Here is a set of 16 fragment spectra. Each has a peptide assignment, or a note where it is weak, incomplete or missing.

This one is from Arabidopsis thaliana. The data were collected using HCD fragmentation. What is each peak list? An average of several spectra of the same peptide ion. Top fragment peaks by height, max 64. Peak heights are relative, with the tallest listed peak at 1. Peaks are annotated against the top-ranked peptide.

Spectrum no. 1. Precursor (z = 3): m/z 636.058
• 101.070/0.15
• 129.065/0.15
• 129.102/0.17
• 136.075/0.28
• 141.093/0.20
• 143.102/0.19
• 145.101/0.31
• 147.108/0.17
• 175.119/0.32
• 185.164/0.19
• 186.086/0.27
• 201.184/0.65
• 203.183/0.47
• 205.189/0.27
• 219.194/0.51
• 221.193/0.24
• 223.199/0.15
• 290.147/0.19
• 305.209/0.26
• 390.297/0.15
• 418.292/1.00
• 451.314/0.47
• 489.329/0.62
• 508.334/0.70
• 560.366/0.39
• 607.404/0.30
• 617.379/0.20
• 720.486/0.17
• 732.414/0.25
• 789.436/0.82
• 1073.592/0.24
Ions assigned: 101.070 [Imm-Q]; 129.065 [int AG]; 186.086 [int GQ]; 305.209 [intact tag]; 390.297 [a1]; 418.292 [b1]; 451.314 [y1]; 489.329 [b2]; 508.334 [y2]; 560.366 [b3]; 607.404 [y3]; 617.379 [b4]; 720.486 [y4]; 732.414 [b5]; 789.436 [b6]; 1073.592 [b9]
Potential peptides:
* (+304.21)-IAAGN(+0.98)GVGQILVGK(+304.21), probability 0.99

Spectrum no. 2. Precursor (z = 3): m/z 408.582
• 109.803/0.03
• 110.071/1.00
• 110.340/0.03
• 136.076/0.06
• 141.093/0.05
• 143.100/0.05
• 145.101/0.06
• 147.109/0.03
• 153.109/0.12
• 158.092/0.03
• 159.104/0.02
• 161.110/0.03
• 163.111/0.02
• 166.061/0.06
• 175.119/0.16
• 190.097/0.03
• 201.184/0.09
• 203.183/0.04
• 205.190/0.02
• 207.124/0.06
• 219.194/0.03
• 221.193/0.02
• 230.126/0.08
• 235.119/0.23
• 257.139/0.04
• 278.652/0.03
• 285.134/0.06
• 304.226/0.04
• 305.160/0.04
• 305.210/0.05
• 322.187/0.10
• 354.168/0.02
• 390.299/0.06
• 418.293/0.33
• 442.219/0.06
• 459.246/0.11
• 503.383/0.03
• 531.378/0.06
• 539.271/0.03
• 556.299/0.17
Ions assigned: 110.071 [Imm-H]; 158.092 [y1-NH3]; 175.119 [y1]; 207.124 [int HP-CO]; 230.126 [y3++]; 235.119 [int HP]; 257.139 [int HF-CO]; 278.652 [y4++]; 285.134 [int HF]; 305.160 [y2-NH3]; 305.210 [intact tag]; 322.187 [y2]; 390.299 [a1]; 418.293 [b1]; 442.219 [y3-NH3]; 459.246 [y3]; 503.383 [a2]; 531.378 [b2]; 539.271 [y4-NH3]; 556.299 [y4]
Potential peptides:
* (+304.21)-LLHPHFR, probability 0.99

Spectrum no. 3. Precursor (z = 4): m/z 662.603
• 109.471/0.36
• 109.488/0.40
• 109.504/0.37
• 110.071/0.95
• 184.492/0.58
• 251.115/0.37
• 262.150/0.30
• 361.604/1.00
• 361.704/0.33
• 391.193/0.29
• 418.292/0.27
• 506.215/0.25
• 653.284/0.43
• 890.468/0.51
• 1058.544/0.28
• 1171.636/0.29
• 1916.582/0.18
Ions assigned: 110.071 [Imm-H]; 262.150 [y2]; 391.193 [y3]; 418.292 [b1]; 506.215 [y4]; 653.284 [y5]; 890.468 [b5]; 1058.544 [b7]; 1171.636 [b8]
Potential peptides:
* (+304.21)-LEIDDPAIHAIEFLIFDESR, probability 0.90

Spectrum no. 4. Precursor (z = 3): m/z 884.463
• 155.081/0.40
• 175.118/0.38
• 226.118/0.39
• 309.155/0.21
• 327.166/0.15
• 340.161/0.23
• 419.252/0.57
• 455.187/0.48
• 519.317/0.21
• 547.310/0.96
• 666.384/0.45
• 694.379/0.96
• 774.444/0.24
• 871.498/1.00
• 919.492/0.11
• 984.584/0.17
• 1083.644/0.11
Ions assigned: 155.081 [int PG]; 175.118 [y1]; 226.118 [int PGA]; 327.166 [int PGAT]; 340.161 [int PGAN]; 419.252 [b1]; 455.187 [int PGAND]; 519.317 [a2]; 547.310 [b2]; 666.384 [a3]; 694.379 [b3]; 774.444 [y8]; 871.498 [y9]; 919.492 [b6]; 984.584 [y10]; 1083.644 [y11]
Potential peptides:
* (+304.21)-NQFPGANDFGSEVIPGATSLGLR, probability 0.90

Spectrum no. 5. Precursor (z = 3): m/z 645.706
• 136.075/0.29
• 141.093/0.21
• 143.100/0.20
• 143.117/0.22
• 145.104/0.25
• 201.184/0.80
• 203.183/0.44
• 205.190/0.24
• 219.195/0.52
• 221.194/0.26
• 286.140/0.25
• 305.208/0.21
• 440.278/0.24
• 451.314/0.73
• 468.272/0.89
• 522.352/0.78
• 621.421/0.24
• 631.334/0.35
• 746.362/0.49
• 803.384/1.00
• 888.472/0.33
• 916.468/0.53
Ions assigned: 136.075 [Imm-Y]; 286.140 [int N(+0.98)GL]; 305.208 [intact tag]; 440.278 [a1]; 451.314 [y1]; 468.272 [b1]; 522.352 [y2]; 621.421 [y3]; 631.334 [b2]; 746.362 [b3]; 803.384 [b4]; 888.472 [a5]; 916.468 [b5]
Potential peptides:
* (+304.21)-YYN(+0.98)GLIDGLVAK(+304.21), probability 0.99

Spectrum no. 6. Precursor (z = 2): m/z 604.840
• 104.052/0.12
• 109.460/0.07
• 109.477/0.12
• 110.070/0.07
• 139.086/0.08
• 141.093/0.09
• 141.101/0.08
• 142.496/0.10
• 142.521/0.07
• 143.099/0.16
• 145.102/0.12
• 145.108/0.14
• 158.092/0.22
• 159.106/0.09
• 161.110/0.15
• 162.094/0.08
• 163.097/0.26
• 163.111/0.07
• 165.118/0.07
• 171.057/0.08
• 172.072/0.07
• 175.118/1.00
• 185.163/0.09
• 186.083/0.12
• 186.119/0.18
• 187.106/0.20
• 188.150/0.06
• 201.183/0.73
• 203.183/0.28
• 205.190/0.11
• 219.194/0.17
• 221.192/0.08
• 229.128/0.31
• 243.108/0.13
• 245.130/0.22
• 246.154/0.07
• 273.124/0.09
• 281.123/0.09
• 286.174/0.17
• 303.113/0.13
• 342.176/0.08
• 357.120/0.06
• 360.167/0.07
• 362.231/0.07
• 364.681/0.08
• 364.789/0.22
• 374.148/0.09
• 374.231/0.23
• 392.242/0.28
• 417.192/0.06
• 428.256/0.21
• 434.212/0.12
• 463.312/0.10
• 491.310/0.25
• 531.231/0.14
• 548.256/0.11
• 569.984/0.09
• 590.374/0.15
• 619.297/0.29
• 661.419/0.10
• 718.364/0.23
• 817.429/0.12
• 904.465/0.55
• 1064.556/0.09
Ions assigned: 104.052 [Imm-M]; 158.092 [y1-NH3]; 175.118 [y1]; 229.128 [y2-NH3]; 243.108 [int ANG]; 246.154 [y2]; 303.113 [int NGM]; 342.176 [int VANG]; 360.167 [y3-NH3]; 374.148 [int ANGM]; 392.242 [b1]; 417.192 [y4-NH3]; 434.212 [y4]; 463.312 [a2]; 491.310 [b2]; 531.231 [y5-NH3]; 548.256 [y5]; 590.374 [b3]; 619.297 [y6]; 661.419 [b4]; 718.364 [y7]; 817.429 [y8]
Potential peptides:
* (+304.21)-SVVANGMAR, probability 0.99

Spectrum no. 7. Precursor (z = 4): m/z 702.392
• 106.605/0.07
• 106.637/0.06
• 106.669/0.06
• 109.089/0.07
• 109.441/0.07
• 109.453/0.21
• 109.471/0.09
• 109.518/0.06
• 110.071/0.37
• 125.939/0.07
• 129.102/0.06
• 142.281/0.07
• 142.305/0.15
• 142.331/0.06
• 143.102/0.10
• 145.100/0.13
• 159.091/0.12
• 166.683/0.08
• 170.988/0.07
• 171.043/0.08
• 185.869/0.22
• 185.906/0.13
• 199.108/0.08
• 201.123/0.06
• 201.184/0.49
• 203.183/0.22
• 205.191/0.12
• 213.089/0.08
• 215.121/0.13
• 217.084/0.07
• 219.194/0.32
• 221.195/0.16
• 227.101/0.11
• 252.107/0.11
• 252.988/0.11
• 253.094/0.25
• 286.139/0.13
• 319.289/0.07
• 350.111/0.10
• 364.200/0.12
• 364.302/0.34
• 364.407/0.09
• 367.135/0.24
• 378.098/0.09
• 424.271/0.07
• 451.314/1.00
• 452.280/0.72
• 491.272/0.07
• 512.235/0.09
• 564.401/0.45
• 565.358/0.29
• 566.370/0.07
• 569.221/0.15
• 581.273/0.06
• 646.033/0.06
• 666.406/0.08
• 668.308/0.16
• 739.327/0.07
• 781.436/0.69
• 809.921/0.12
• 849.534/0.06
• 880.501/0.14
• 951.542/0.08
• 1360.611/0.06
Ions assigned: 110.071 [Imm-H]; 286.139 [int DVA]; 367.135 [int NHD]; 451.314 [y1]; 452.280 [b1]; 512.235 [int PEIGD]; 564.401 [y2]; 565.358 [b2]; 566.370 [b2 isotope]; 666.406 [b3]; 781.436 [b4]; 809.921 [b12++]; 849.534 [y5]; 880.501 [b5]; 951.542 [b6]
Potential peptides:
* (+304.21)-FITDVASTINHDPEIGDLLK(+304.21), probability 0.99

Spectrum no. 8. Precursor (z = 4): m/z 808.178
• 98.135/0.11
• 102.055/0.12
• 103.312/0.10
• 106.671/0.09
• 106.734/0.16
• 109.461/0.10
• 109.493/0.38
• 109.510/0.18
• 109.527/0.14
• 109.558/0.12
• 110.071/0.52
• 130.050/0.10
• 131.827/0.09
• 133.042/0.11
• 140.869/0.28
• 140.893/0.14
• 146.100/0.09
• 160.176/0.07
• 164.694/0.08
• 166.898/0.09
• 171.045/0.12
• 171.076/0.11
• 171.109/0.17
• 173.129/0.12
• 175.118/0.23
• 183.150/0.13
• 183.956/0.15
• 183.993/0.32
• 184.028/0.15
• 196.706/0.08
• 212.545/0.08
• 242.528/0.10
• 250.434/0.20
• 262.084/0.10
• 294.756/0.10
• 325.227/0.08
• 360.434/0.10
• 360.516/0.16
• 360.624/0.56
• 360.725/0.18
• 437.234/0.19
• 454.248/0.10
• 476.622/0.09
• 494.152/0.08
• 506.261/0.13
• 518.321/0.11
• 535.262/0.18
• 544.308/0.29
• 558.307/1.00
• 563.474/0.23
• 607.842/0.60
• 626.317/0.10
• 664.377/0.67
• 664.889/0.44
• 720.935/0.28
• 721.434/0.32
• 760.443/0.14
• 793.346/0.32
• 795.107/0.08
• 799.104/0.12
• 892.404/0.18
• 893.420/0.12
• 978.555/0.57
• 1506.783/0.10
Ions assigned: 102.055 [Imm-E]; 110.071 [Imm-H]; 133.042 [Imm-C(cam)]; 175.118 [y1]; 437.234 [int PPLE]; 518.321 [b3]; 535.262 [y4]; 558.307 [b8++]; 607.842 [b9++]; 664.377 [b10++]; 664.889 [b10++ isotope]; 720.935 [b11++]; 721.434 [b11++ isotope]; 760.443 [b5]; 793.346 [y6]; 892.404 [y7]; 893.420 [y7 isotope]; 978.555 [b7]
Potential peptides:
* (+304.21)-VGGIEFAHVLLPPLESLC(+57.02)TVEETC(+57.02)VR, probability 0.90

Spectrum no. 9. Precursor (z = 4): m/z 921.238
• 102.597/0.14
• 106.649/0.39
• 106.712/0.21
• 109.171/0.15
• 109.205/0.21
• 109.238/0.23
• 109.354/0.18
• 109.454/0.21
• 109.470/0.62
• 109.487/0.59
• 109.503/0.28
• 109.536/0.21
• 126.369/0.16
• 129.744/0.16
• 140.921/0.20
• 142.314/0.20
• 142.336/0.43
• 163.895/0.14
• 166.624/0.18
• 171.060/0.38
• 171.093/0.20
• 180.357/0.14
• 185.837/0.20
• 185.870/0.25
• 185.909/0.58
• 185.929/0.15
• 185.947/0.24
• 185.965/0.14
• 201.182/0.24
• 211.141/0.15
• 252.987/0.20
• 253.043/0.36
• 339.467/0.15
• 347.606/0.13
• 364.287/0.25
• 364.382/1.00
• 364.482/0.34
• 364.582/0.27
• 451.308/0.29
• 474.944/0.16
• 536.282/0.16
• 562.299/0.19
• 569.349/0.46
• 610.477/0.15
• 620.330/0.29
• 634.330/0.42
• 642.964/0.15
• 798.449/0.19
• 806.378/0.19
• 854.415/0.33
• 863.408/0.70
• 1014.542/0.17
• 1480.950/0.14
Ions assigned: 451.308 [y1]; 536.282 [b7++]; 562.299 [b2]; 634.330 [b9++]; 798.449 [b4]; 854.415 [b13-H2O++]; 863.408 [b13++]; 1014.542 [b6]
Potential peptides:
* (+304.21)-QEVHTN(+0.98)GPVLDDDILADPLVIDAIENEK(+304.21), probability 0.90

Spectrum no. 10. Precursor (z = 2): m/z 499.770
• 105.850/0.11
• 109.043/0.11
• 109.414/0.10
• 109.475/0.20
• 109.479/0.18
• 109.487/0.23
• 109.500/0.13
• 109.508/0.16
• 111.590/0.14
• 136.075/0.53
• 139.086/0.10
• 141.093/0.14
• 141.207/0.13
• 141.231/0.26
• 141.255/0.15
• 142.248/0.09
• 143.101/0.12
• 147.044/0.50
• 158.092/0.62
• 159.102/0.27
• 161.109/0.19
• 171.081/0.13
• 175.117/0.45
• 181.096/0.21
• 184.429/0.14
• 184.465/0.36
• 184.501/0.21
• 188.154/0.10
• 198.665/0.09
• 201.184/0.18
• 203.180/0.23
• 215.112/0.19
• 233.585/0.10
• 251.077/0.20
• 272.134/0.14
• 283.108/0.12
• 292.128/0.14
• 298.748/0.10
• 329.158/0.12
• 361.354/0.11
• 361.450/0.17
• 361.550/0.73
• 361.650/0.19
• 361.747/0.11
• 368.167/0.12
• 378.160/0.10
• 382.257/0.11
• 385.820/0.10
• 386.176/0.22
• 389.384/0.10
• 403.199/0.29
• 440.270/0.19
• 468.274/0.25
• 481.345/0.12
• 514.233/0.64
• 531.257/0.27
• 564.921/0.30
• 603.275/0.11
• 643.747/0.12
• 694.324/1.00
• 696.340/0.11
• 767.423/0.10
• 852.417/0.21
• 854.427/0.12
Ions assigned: 136.075 [Imm-Y]; 158.092 [y1-NH3]; 175.117 [y1]; 215.112 [y2-NH3]; 272.134 [y3-NH3]; 329.158 [y4-NH3]; 386.176 [y5-NH3]; 403.199 [y5]; 440.270 [a1]; 468.274 [b1]; 514.233 [y6-NH3]; 531.257 [y6]
Potential peptides:
* (+304.21)-YQGGGGR, probability 0.99

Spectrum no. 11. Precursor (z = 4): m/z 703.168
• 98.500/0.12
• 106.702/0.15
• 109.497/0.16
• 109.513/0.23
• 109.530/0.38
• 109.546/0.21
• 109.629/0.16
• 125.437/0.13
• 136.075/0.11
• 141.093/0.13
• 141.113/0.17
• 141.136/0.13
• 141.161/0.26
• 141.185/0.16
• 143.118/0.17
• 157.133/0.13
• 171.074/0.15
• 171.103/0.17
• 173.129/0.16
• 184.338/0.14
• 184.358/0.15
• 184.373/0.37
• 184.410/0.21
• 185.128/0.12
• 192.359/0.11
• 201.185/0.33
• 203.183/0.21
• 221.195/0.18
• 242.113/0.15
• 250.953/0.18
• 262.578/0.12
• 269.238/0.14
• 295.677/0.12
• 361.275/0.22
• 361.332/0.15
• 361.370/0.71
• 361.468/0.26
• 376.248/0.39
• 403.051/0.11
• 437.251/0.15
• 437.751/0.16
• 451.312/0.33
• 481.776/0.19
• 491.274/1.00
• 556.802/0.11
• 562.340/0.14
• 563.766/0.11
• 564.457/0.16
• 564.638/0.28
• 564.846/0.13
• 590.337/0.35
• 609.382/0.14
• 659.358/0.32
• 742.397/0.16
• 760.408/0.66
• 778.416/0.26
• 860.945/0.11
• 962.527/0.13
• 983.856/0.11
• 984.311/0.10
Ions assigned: 376.248 [b1]; 451.312 [y1]; 491.274 [b2]; 562.340 [a3]; 590.337 [b3]; 609.382 [y3]; 659.358 [b4-H2O]; 760.408 [b5-H2O]; 778.416 [b5]; 962.527 [b7]
Potential peptides:
* (+304.21)-ADVSTIALGIAASTASIILGAGTK(+304.21), probability 0.90

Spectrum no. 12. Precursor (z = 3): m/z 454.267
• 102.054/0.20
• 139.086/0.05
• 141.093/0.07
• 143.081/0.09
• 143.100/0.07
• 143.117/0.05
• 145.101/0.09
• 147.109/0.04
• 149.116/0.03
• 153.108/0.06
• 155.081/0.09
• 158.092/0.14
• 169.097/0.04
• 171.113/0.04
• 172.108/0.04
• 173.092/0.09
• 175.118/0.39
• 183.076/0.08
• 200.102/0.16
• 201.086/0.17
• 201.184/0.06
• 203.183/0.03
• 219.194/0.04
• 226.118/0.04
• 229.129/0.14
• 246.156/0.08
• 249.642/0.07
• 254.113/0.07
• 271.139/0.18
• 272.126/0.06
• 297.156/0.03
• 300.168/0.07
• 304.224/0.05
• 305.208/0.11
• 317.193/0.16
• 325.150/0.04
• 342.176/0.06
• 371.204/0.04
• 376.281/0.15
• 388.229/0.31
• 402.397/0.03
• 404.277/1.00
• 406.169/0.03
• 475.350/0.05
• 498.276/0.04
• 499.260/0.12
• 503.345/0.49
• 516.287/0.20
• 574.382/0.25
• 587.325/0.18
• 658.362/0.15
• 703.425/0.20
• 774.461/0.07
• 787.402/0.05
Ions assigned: 102.054 [Imm-E]; 143.081 [int AA]; 143.117 [int VA-CO]; 158.092 [y1-NH3]; 171.113 [int VA]; 172.108 [int AQ-CO]; 173.092 [int AE-CO]; 175.118 [y1]; 183.076 [int AE-H2O]; 200.102 [int AQ]; 201.086 [int AE]; 229.129 [y2-NH3]; 246.156 [y2]; 254.113 [int AEA-H2O]; 271.139 [int AAQ]; 272.126 [int AEA]; 300.168 [y3-NH3]; 305.208 [intact tag]; 317.193 [y3]; 342.176 [int AAQA]; 371.204 [y4-NH3]; 376.281 [a1]; 388.229 [y4]; 404.277 [b1]; 475.350 [a2]; 499.260 [y5-NH3]; 503.345 [b2]; 516.287 [y5]; 574.382 [b3]; 587.325 [y6]; 658.362 [y7]; 703.425 [b4]; 774.461 [b5]; 787.402 [y8]
Potential peptides:
* (+304.21)-VVAEAAQAAAR, probability 0.99

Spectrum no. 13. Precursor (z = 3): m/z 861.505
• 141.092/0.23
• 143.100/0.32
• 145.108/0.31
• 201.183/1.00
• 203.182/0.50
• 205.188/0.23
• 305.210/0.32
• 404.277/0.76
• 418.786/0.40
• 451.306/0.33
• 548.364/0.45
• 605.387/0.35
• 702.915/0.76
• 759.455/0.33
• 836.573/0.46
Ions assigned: 305.210 [intact tag]; 404.277 [b1]; 418.786 [b2++]; 451.306 [y1]; 548.364 [y2]; 605.387 [y3]; 702.915 [b8++]; 759.455 [b9++]; 836.573 [b2]
Potential peptides:
* (+304.21)-VK(+304.21)PSSPAELESLMGPK(+304.21), probability 0.55
* (+304.21)-VK(+304.21)PSSPAELEALM(+15.99)GPK(+304.21), probability 0.35
More than one peptide fits the precursor and some of the fragments.

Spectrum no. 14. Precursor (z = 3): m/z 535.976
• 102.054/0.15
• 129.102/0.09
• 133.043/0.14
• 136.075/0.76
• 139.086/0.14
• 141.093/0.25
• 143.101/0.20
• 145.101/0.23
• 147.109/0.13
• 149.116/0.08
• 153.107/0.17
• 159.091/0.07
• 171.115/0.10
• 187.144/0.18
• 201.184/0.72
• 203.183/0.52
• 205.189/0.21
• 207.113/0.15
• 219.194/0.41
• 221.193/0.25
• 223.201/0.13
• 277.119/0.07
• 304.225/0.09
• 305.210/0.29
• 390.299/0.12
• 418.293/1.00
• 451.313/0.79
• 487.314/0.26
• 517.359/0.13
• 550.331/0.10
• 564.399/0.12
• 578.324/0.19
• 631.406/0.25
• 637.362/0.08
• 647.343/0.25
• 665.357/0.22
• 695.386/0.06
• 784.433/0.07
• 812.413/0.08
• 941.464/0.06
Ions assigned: 102.054 [Imm-E]; 133.043 [Imm-C(cam)]; 305.210 [intact tag]; 390.299 [a1]; 418.293 [b1]; 451.313 [y1]; 550.331 [a2]; 564.399 [y2]; 578.324 [b2]; 637.362 [a3]; 647.343 [b3-H2O]; 665.357 [b3]; 941.464 [b5]
Potential peptides:
* (+304.21)-LC(+57.02)SFETLK(+304.21), probability 0.99

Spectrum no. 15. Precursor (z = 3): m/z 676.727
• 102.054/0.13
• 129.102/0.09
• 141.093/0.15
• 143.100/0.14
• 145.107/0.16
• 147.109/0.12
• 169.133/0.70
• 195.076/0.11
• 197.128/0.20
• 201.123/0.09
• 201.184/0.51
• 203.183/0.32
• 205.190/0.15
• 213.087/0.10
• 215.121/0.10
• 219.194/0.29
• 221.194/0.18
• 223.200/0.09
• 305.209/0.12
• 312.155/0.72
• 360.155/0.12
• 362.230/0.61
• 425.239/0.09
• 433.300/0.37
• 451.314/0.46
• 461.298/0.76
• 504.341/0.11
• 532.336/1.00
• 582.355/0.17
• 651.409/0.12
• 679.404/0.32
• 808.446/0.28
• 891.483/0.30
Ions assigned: 102.054 [Imm-E]; 169.133 [int PV-CO]; 197.128 [int PV]; 305.209 [intact tag]; 312.155 [int PVD]; 360.155 [int DLM]; 362.230 [b1]; 425.239 [int IPVD]; 433.300 [a2]; 451.314 [y1]; 461.298 [b2]; 504.341 [a3]; 532.336 [b3]; 582.355 [y2]; 651.409 [a4]; 679.404 [b4]; 808.446 [b5]; 891.483 [b6-H2O]
Potential peptides:
* (+304.21)-GVAFETIPVDLMK(+304.21), probability 0.99

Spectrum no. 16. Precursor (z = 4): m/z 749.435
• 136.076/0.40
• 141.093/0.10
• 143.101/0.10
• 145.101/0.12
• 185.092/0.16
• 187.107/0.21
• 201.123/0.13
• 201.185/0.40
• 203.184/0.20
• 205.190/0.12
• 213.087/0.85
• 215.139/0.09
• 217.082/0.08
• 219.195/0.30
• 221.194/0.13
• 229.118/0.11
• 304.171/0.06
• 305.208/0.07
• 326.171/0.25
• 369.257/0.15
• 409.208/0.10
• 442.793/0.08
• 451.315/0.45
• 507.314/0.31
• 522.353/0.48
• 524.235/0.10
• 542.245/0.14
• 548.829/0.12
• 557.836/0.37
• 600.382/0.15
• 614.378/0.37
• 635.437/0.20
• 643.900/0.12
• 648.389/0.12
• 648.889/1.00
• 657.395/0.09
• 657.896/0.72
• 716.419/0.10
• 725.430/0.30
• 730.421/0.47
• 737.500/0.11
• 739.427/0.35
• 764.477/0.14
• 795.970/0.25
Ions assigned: 136.076 [Imm-Y]; 185.092 [int PD-CO]; 201.123 [int LS]; 213.087 [int PD]; 215.139 [int TL]; 217.082 [int TD]; 229.118 [int DL]; 305.208 [intact tag]; 326.171 [int LPD]; 369.257 [b1++]; 442.793 [b2++]; 451.315 [y1]; 507.314 [b3++]; 522.353 [y2]; 542.245 [int PDLTD]; 548.829 [b4-H2O++]; 557.836 [b4++]; 614.378 [b5++]; 635.437 [y3]; 648.889 [b6-H2O++]; 657.896 [b6++]; 730.421 [b7-H2O++]; 739.427 [b7++]; 764.477 [y4]; 795.970 [b8++]
Potential peptides:
* (+304.21)-K(+304.21)FETLSYLPDLTDVELAK(+304.21), probability 0.99